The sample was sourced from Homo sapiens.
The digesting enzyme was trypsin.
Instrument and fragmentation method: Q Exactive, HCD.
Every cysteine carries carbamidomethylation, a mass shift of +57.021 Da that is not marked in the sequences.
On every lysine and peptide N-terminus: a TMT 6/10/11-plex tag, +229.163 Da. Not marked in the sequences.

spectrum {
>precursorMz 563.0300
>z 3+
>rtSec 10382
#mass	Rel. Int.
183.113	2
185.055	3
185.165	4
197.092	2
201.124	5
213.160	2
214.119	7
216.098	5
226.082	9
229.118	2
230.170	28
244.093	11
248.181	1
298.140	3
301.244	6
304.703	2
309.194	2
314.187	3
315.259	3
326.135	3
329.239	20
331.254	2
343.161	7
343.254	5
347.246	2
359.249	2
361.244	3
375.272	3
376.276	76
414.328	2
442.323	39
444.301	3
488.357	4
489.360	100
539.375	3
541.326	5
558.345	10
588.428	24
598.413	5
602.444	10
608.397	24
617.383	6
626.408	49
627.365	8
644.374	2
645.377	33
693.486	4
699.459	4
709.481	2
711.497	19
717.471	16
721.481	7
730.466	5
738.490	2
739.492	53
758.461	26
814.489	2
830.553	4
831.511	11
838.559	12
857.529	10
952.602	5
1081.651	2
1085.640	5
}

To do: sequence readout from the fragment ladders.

The precursor at m/z 563.0300, charge 3+, has a neutral mass of 1686.068 Da.

y series read C-terminus first; origin at water plus a proton (19.018):
y1 376.276: +357.258 = K(+229.16)
y2 489.360: +113.084 = L/I
y3 602.444: +113.084 = L/I
y4 717.471: +115.027 = D
y5 830.553: +113.082 = L/I
Difference between MH+ and the last y ion: 856.52 = a stretch of undetermined residues

Series: b; read from: N-terminus; start: a proton (1.007):
b1 343.254: +342.247 = L/I with the terminal +229.16
b2 444.301: +101.047 = T
b3 558.345: +114.044 = N
b4 645.377: +87.032 = S
b5 758.461: +113.084 = L/I
b6 857.529: +99.068 = V
b8 1085.640: +228.111 = tentatively D + L/I, or E + V, or M + P, order unknown
Step from the final b ion to the whole peptide (MH+ - H2O): 583.42 = a stretch of undetermined residues

The sequence assigned to this spectrum is ITNSLVLDIIK, and its computed mass is 1686.070 Da. The steps do not tell L from I, so the letters chosen there are not shown by the ladders.

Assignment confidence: almost certain, 99%
Peak annotations: y2 (489.360), y1 (376.276), b4 (645.377), intact tag (230.170), b5 (758.461), y4 (717.471), b3 (558.345), b6 (857.529), y3 (602.444), b4-H2O (627.365), a4 (617.383), b1 (343.254), a5 (730.466), b8 (1085.640), TN internal (216.098), SL internal (201.124), b7-H2O (952.602), y5 (830.553), y4-H2O (699.459), LV-CO internal (185.165), a1 (315.259), b2 (444.301), LV internal (213.160), SL-H2O internal (183.113), LD internal (229.118), y1-NH3 (359.249)